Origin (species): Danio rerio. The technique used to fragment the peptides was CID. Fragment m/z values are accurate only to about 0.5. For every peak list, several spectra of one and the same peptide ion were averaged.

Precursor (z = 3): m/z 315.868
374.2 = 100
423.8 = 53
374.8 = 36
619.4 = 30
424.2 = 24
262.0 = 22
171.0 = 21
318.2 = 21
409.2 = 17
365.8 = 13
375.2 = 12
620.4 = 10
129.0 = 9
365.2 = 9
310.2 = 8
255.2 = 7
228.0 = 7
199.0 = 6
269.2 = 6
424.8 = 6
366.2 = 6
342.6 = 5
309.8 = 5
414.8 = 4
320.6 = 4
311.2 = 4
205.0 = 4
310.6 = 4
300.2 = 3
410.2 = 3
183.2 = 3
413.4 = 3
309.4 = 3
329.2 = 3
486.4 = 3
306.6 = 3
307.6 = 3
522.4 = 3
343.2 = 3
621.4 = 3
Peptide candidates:
1. VVKPLFSR (prob. 99%)
Modified residues: none | Elemental formula: C45H76N12O10 | Cleavages seen: 6 of 7 | Residues the ladder does not order: S7-R8
Ion assignments:
- 171.0: a_2+
- 199.0: b_2+
- 262.0: y_2+
- 269.2: b_5++
- 342.6: b_6++
- 365.2: y_6-H2O++
- 374.2: y_6++
- 409.2: y_3+
- 410.2: y_3+ isotope
- 423.8: y_7++
- 424.2: b_4+
- 522.4: y_4+
- 619.4: y_5+
- 620.4: y_5+ isotope